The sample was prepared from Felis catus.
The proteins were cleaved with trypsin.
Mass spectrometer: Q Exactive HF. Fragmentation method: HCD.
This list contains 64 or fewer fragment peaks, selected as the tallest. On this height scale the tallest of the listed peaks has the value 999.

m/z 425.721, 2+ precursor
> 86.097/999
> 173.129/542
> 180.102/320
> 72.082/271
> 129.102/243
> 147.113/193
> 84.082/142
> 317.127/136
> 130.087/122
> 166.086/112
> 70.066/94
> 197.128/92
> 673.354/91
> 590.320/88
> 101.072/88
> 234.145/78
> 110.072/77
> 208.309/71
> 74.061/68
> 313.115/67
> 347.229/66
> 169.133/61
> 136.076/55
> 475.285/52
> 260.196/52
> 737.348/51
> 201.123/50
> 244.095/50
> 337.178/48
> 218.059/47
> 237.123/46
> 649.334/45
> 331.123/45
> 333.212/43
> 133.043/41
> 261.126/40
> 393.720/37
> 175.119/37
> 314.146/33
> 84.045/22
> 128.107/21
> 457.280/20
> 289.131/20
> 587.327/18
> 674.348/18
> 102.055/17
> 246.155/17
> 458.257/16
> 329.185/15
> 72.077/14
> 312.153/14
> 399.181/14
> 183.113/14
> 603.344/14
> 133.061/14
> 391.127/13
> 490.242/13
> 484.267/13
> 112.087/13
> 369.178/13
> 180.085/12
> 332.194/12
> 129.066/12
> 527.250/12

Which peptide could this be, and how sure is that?
LM[Oxidation]DQSLK [0.99]

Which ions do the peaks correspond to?
84.045 (imm. Q-17); 84.082 (imm. K-17); 86.097 (imm. L/I); 101.072 (imm. Q); 129.102 (y1-18); 130.087 (y1-17); 147.113 (y1); 197.128 (b2-64); 260.196 (y2); 261.126 (b2); 312.153 (b3-64); 313.115 (internal DQS-18); 331.123 (internal DQS); 337.178 (y6-64^2); 347.229 (y3); 369.178 (y6^2); 391.127 (internal M[Oxidation]DQ); 393.720 (prec-64^2); 457.280 (y4-18); 458.257 (y4-17); 475.285 (y4); 590.320 (y5); 673.354 (y6-64); 737.348 (y6)

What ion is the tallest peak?
For m/z 86.097, the assignment is imm. L/I: the immonium ion of leucine or isoleucine.

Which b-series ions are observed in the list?
b2.